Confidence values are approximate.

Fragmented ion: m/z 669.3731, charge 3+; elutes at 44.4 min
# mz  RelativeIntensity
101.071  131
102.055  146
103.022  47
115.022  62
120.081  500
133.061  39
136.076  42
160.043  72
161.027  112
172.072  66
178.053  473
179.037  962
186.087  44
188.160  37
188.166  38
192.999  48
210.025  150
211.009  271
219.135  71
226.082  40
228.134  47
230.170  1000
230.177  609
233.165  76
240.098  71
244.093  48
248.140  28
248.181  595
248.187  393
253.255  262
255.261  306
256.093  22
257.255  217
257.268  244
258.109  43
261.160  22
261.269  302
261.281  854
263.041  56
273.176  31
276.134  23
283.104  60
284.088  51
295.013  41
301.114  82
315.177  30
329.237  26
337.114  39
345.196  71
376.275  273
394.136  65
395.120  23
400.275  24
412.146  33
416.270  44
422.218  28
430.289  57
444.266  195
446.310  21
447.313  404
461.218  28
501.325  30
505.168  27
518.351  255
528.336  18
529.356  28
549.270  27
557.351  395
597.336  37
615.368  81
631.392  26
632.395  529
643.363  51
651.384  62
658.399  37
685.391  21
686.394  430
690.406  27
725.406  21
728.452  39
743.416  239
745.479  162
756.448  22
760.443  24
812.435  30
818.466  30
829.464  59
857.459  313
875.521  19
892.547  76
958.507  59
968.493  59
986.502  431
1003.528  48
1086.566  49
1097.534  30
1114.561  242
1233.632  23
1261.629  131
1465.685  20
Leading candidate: (+229.16)-DVLEGNEQFINAAK(+229.16)
Match confidence: 99%
Close rivals: -
Mods: a TMT 6/10/11-plex tag on the N-terminus and a TMT 6/10/11-plex tag on K14
Calculated mass: 2005.0886 Da
Precursor mass error: +4.4 ppm
Explained intensity: 47%
Cleavages seen: 13 of 13
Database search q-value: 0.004
Precursor neutral mass: 2005.097 Da
Peptide ends: one end was not made by the enzyme
Peak identities: 101.071: imm Q, 102.055: imm E, 120.081: imm F, 230.170: tag ion, 283.104: internal-EGN-H2O, 301.114: internal-EGN, 345.196: b1, 376.275: y1, 416.270: a2, 430.289: y2-NH3, 444.266: b2, 447.313: y2, 501.325: y3-NH3, 518.351: y3, 529.356: a3, 557.351: b3, 615.368: y4-NH3, 632.395: y4, 658.399: a4, 686.394: b4, 725.406: b5-H2O, 728.452: y5-NH3, 743.416: b5, 745.479: y5, 829.464: a6, 857.459: b6, 875.521: y6-NH3, 892.547: y6, 958.507: a7, 968.493: b7-H2O, 986.502: b7, 1086.566: a8, 1097.534: b8-NH3, 1114.561: b8, 1233.632: a9, 1261.629: b9

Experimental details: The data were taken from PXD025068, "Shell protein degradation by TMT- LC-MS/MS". The biological source of the sample is Spondylus gaederopus. The study examines how mineral-bound (intracrystalline) proteins from the Spondylus gaederopus mollusc shell degrade. Shell powder was artificially aged by heating at 110 °C for 0 to 240 h. The time points were labelled with TMT 11-plex and pooled into one run to follow degradation and find peptide bonds prone to hydrolysis. Sample details: material: shell powder; extract: intracrystalline proteins, acid-soluble and acid-insoluble matrix combined; treatment: artificial ageing by heating at 110 °C; tmt channels: heating times 0, 1, 2, 4, 8, 16, 24, 48, 96, 240 h plus blank. Protease: trypsin. These spectra were measured on Q Exactive HF.